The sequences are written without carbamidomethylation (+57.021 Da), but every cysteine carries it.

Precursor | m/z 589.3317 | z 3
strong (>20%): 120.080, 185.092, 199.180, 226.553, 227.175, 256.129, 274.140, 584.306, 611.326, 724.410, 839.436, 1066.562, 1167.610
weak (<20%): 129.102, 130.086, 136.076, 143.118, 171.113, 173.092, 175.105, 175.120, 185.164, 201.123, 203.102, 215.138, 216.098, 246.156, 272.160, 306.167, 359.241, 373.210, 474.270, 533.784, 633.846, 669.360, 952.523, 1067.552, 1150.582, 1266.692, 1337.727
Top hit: IITTAVTNLDIHDIAR
Match confidence: confident
PTMs: none
Chemical formula: C77H132N22O25
Calculated mass: 1764.9734 Da
Error: -0.1 ppm
Protein match: tRNA (guanine-N(1)-)-methyltransferase C-terminal domain-containing protein (Ferpe_0926, H9UBZ4)
Organism: Fervidobacterium pennivorans
Measured neutral mass: 1764.973 Da
Order not fixed by the main ion series: none
Peak identities: [(199.180, "a(2)"), (1167.610, "y(10)"), (839.436, "y(7)"), (256.129, "internal TTA-H2O"), (227.175, "b(2)"), (1066.562, "y(9)"), (611.326, "y(5)"), (185.092, "internal TT-H2O"), (724.410, "y(6)"), (584.306, "y(10)++"), (274.140, "internal TTA"), (952.523, "y(8)"), (359.241, "y(3)"), (203.102, "internal TT"), (474.270, "y(4)"), (143.118, "internal AV-CO"), (633.846, "y(11)++"), (173.092, "internal TA"), (1266.692, "y(11)"), (175.120, "y(1)"), (216.098, "internal TN"), (533.784, "y(9)++"), (201.123, "internal VT"), (306.167, "y(5)++"), (1337.727, "y(12)"), (272.160, "internal TAV"), (215.138, "internal IT"), (171.113, "internal AV"), (246.156, "y(2)"), (669.360, "y(12)++"), (1150.582, "y(10)-NH3"), (373.210, "internal TTAV")]

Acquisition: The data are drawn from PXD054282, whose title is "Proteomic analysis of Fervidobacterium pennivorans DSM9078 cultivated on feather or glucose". Organism(s): Fervidobacterium pennivorans DSM 9078. Protein cleavage by trypsin. Note that the instrument was Orbitrap Exploris 480.